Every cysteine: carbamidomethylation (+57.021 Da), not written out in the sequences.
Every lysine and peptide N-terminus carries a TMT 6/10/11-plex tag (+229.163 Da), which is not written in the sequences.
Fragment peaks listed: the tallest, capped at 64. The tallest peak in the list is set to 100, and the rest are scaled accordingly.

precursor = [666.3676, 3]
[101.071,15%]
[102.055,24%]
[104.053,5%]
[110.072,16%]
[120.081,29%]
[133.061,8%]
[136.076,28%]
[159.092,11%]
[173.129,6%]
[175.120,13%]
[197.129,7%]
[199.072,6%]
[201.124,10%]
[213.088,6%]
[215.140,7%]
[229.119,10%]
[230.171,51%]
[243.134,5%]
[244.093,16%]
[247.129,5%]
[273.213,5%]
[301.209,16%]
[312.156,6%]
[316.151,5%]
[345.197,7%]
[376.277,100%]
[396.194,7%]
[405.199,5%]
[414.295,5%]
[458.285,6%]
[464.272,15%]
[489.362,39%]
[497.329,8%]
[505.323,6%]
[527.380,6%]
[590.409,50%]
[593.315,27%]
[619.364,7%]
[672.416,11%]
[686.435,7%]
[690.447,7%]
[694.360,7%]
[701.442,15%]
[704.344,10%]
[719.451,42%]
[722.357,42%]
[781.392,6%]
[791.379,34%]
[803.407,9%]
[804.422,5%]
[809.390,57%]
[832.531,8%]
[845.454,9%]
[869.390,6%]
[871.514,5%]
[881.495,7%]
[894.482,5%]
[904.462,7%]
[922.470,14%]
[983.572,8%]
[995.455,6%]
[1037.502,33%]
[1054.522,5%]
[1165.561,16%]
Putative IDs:
1) AYEESLDQLETLK (99%)
Mods: only the fixed ones | Chemical formula: C83[13C]8H147N17[15N]2O30 | Bonds covered: 12 of 12 | Measured neutral mass: 1996.081 Da | Termini: one end was not made by the enzyme | Order taken from the database: none
Peak labels: 376.277 (y1), 809.390 (b5), 230.171 (whole tag), 590.409 (y3), 719.451 (y4), 722.357 (b4), 489.362 (y2), 791.379 (b5-18), 1037.502 (b7), 136.076 (immonium Y), 593.315 (b3), 102.055 (immonium E), 301.209 (b1), 244.093 (int. DQ), 1165.561 (b8), 464.272 (b2), 101.071 (immonium Q), 701.442 (y4-18), 922.470 (b6), 229.119 (int. LD), 201.124 (int. SL), 704.344 (b4-18), 832.531 (y5), 904.462 (b6-18), 215.140 (int. TL), 197.129 (int. TL-18), 694.360 (a4), 781.392 (a5), 173.129 (int. SL-28), 316.151 (int. SLD), 243.134 (int. LE), 273.213 (a1), 894.482 (a6)

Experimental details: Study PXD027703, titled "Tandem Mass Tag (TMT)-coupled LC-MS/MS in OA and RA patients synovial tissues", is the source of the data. The sample was sourced from Homo sapiens. The sample: run type: fraction series; material: synovial tissue; mixed groups: rheumatoid arthritis pools and osteoarthritis pools; extract: high pH reversed-phase peptide fraction. The protease used was trypsin. Recorded with HCD fragmentation (instrument: Q Exactive).